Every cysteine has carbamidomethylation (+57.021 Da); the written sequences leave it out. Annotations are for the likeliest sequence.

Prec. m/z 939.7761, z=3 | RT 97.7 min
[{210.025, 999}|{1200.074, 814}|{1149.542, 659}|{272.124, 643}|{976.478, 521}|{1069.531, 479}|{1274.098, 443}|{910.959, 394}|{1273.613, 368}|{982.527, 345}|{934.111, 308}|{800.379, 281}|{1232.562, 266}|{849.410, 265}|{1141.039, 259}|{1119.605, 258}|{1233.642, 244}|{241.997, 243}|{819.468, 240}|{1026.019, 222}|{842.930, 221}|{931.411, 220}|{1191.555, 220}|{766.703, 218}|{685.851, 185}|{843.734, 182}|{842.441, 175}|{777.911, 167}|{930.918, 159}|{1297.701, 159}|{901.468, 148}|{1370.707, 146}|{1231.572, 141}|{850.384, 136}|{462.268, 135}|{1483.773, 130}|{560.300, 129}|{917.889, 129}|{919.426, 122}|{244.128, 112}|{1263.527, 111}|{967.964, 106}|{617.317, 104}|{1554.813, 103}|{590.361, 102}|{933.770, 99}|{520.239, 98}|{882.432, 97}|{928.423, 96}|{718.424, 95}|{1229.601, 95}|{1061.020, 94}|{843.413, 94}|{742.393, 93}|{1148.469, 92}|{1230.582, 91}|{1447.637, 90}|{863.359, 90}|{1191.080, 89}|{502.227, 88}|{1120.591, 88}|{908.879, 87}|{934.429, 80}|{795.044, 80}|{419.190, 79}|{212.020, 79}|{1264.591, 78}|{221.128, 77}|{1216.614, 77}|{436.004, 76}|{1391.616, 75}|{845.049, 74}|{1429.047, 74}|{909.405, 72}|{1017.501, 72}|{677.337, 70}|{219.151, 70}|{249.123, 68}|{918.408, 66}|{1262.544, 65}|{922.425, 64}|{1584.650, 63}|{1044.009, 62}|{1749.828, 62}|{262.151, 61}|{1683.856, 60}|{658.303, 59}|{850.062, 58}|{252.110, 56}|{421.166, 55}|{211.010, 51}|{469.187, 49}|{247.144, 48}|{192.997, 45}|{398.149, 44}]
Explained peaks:
- y2 +SR, 262.151
- y4 +SI, 462.268
- y5 +K, 590.361
- y6 +Q, 718.424
- y7 +T, 819.468
- y8 +Y, 982.527
- y9 +H, 1119.605
- y9++, 560.300
- y10 +N, 1233.642
- y10++, 617.317
- y11 +H, 1370.707
- y11++, 685.851
- y12 +L, 1483.773
- y12++, 742.393
- y13 +A, 1554.813
- y13++, 777.911
- y14 +E, 1683.856
- y14++, 842.441
- y15++ +H, 910.959
- y16++ +M, 976.478
- y17++ +V, 1026.019
- y18++ +S, 1069.531
- y19++ +C, 1149.542
- y20++ +T, 1200.074
- y21++ +F, 1273.613
- y21+++, 849.410
- y22+++ +V, 882.432
- b3 +GDV, 272.124
- b4 +F, 419.190
- b5 +T, 520.239
- b11, 1263.527
- b13 +AL, 1447.637
- b16++ +HNH, 918.408
- y10-NH3, 1216.614
- y11-NH3++, 677.337
- y16-NH3++, 967.964
- y17-NH3++, 1017.501
- y18-NH3++, 1061.020
- y19-NH3++, 1141.039
- y20-H2O++, 1191.080
- y20-NH3++, 1191.555
- y21-H2O++, 1264.591
- b5-H2O, 502.227
- b16-H2O++, 909.405
- a3, 244.128
- parent-H2O+++, 933.770
- parent-NH3+++, 934.111
- internal VF-CO, 219.151
- internal FT-CO, 221.128
- internal VF, 247.144
- internal FT, 249.123
- internal HN, 252.110
- internal MHE, 398.149
- internal MHEA, 469.187
Sequence: GDVFTCSVMHEALHNHYTQKSISR, almost certain, 99%
Chemical formula: C120H185N37O38S2
Theoretical neutral mass: 2816.3123 Da
Error: -2.1 ppm
Intensity explained: 62%
Backbone bonds with an ion: 20 of 23
Observed mass: 2816.306 Da
Residues the ladder does not order: G1-D2, S21-I22, S23-R24

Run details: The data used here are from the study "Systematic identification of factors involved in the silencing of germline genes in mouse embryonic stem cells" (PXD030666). Species sampled: Mus musculus. The sample: material: embryonic stem cells; genotype: Usp7 knockout; treatment: anti-USP7 immunoprecipitation; extract: USP7 immunoprecipitate. Digested with trypsin. Instrument used: Q Exactive Plus.